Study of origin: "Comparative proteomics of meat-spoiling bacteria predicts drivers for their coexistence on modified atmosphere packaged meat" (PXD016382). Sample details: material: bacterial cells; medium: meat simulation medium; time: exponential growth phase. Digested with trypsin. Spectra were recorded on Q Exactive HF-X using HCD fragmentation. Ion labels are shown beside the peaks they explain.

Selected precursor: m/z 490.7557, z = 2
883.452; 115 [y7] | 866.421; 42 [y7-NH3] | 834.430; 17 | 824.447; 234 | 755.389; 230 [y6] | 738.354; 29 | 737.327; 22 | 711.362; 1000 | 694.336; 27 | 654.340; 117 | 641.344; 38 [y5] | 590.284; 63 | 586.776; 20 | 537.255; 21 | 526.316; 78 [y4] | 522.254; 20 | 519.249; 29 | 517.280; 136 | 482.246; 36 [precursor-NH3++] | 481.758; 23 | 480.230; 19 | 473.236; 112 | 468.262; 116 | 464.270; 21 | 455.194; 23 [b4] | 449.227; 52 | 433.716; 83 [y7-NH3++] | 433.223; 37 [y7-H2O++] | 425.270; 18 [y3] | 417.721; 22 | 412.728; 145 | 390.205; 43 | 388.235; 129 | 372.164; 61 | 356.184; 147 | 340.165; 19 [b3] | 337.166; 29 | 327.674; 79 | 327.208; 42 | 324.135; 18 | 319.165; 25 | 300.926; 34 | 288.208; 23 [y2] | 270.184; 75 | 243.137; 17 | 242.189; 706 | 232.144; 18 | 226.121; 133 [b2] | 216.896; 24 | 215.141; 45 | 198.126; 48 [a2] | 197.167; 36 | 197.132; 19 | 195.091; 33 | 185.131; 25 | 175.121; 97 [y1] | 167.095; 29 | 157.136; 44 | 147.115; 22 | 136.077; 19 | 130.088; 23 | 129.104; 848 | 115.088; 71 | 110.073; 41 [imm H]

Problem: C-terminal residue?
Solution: Arginine, symbol R.

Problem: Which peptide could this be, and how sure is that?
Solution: PQNDTHIR
How sure: almost certain